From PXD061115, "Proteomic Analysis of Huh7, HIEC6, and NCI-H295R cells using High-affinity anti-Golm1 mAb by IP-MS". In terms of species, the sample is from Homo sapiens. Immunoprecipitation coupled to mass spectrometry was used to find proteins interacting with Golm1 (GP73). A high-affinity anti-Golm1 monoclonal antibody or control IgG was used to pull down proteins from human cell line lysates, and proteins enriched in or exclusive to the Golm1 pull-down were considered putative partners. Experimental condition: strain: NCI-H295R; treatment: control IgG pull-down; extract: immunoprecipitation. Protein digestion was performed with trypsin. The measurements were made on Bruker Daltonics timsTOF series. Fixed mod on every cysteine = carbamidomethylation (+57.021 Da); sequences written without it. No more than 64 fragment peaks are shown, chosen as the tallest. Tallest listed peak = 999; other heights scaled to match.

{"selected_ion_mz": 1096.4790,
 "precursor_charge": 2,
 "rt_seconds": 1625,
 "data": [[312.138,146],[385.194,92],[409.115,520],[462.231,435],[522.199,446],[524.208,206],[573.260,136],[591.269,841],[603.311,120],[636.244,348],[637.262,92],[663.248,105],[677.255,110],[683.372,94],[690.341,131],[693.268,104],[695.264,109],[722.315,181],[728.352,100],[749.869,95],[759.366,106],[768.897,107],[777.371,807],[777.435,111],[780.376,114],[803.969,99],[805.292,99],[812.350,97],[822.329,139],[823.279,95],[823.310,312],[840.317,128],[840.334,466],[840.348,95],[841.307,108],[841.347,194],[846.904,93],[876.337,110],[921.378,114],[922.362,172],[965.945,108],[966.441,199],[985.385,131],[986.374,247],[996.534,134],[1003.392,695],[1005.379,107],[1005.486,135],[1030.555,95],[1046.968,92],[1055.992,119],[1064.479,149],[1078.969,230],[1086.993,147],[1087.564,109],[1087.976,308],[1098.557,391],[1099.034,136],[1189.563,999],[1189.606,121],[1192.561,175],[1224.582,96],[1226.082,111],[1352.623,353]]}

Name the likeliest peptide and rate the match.
TCM(ox)INGFYPSDISVEWEK
Reliability: 0.99

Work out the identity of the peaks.
462.231 y3, 591.269 y4, 690.341 y5, 777.371 y6, 1005.486 y8, 1189.563 y10, 1352.623 y11, 965.945 y16(2+), 409.115 b3, 522.199 b4, 636.244 b5, 693.268 b6, 840.334 b7, 1003.392 b8, 573.260 y4-H2O, 759.366 y6-H2O, 822.329 b7-H2O, 823.310 b7-NH3, 985.385 b8-H2O, 986.374 b8-NH3, 1064.479 p-CH4SO(2+), 1087.976 p-NH3(2+), 966.441 y16(2+) 13C

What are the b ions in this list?
b3, b4, b5, b6, b7 and b8.

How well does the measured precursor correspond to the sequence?
The m/z calculates to 1096.4874, so the error is -7.6 ppm.

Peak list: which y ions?
y3, y4, y5, y6, y8, y10, y11 and y16.

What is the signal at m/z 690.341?
The signal at m/z 690.341 corresponds to y5, namely the last 5 residues (VEWEK), charge 1+.